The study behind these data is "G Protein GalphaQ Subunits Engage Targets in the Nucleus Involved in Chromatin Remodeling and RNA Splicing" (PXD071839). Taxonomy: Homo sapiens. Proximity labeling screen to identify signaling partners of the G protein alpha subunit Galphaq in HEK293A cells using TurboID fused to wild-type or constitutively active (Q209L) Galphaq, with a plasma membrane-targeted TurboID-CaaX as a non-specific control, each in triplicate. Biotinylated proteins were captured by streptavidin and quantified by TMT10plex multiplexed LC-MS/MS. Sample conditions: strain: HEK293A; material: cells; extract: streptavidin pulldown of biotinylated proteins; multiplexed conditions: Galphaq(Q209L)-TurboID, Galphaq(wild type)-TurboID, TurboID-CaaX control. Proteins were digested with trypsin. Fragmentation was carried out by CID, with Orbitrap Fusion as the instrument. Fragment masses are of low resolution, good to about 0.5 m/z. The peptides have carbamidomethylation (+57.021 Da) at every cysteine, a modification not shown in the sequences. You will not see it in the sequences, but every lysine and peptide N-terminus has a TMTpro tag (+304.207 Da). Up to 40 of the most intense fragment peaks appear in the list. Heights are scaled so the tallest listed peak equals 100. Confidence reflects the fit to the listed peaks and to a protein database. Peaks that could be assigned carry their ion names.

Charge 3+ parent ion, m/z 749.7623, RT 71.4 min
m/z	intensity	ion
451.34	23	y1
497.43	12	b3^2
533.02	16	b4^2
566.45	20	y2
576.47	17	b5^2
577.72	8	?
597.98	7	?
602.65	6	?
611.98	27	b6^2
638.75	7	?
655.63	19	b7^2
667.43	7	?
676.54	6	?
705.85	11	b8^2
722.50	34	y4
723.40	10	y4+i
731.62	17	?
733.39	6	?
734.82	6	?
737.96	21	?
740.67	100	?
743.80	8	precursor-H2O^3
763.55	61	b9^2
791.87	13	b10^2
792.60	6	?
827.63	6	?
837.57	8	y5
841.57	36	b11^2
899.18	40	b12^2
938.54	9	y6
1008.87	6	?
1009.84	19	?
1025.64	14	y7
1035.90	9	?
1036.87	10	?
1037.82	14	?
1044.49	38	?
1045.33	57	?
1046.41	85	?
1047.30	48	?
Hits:
1. KQQASASTDGVDK, probability 0.99
Mods: only the fixed ones | Intensity explained: 44% | Cleavages seen: 10 of 12 | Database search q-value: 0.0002 | Precursor neutral mass: 2246.265 Da